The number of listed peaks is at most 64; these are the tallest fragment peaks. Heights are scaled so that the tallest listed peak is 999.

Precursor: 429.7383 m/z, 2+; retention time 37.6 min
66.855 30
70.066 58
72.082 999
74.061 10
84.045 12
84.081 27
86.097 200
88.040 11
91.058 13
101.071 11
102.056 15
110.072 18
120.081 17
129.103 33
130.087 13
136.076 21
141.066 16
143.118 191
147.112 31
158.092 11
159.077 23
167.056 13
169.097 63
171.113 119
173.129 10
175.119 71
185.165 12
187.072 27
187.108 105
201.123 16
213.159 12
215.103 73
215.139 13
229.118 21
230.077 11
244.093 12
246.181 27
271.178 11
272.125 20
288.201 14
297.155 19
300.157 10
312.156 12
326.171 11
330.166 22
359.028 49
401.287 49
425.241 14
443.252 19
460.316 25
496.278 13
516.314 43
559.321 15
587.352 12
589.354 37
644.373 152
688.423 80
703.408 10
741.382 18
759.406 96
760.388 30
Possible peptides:
1. VDGADLLR	0.99
Mods: none | Formula: C36H63N11O13 | Precursor mass error: +1.6 ppm | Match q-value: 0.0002 | Source protein: GTP-binding protein (MXAN_2694, Q1D8W2) | Residues: 327-334 | Organism: Myxococcus xanthus | Neutral mass: 857.462 Da | Residues whose order the peaks leave open: none
Interpreted peaks: 72.08 immonium V, 86.10 immonium L/I, 88.04 immonium D, 158.09 y1-NH3, 159.08 int AD-CO, 175.12 y1, 187.07 int AD, 187.11 a2, 201.12 int DL-CO, 215.10 b2, 229.12 int DL, 244.09 int DGA, 271.18 y2-NH3, 272.13 b3, 288.20 y2, 300.16 int ADL, 401.29 y3, 516.31 y4, 587.35 y5, 644.37 y6, 759.41 y7

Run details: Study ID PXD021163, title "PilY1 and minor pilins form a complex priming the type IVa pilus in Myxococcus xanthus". The analysed material came from Myxococcus xanthus DK 1622. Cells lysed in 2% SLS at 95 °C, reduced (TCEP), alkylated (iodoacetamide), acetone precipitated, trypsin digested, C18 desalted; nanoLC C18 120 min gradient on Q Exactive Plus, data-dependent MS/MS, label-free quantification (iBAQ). Conditions of this sample: strain: DK1622 derivative. The digest was prepared with trypsin.